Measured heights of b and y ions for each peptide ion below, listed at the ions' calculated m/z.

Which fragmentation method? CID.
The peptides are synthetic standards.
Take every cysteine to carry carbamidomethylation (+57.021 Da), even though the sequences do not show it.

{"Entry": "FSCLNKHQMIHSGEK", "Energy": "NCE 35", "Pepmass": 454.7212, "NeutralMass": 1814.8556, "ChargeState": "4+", "moz": [147.113, 235.108, 279.138, 333.177, 356.175, 395.138, 398.873, 401.200, 420.209, 436.887, 444.213, 465.229, 466.225, 474.582, 508.222, 514.243, 527.926, 533.759, 557.268, 573.763, 597.806, 630.305, 654.828, 670.352, 698.834, 711.370, 801.392], "I": [2, 6, 1, 1, 9, 1, 1, 2, 10, 6, 1, 1, 7, 10, 3, 1, 64, 8, 100, 2, 1, 3, 2, 1, 1, 4, 1], "label": ["y1", "b2", "y5++", "y3", "y9+++", "b3", "y10+++", "y7++", "y4", "y11+++", "b7++", "y8++", "b11+++", "y12+++", "b4", "b13+++", "y13+++", "y9++", "y5", "b9++", "y10++", "b10++", "y11++", "y6", "b11++", "y12++", "y7"]}

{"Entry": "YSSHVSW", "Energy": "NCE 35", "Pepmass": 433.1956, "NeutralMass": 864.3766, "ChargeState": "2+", "moz": [205.097, 251.103, 292.129, 308.148, 331.151, 351.664, 391.198, 475.194, 528.257, 574.262, 615.289, 661.294, 702.321], "I": [67, 28, 49, 2, 4, 1, 9, 14, 4, 48, 66, 100, 41], "label": ["y1", "b2", "y2", "y5++", "b6++", "y6++", "y3", "b4", "y4", "b5", "y5", "b6", "y6"]}

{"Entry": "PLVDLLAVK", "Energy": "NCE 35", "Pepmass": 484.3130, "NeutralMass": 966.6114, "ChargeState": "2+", "moz": [147.113, 211.144, 246.181, 310.213, 317.218, 425.239, 430.302, 538.324, 543.386, 651.408, 658.413, 722.445, 757.482, 821.513, 870.566], "I": [2, 31, 4, 7, 8, 10, 5, 4, 8, 4, 30, 6, 100, 4, 13], "label": ["y1", "b2", "y2", "b3", "y3", "b4", "y4", "b5", "y5", "b6", "y6", "b7", "y7", "b8", "y8"]}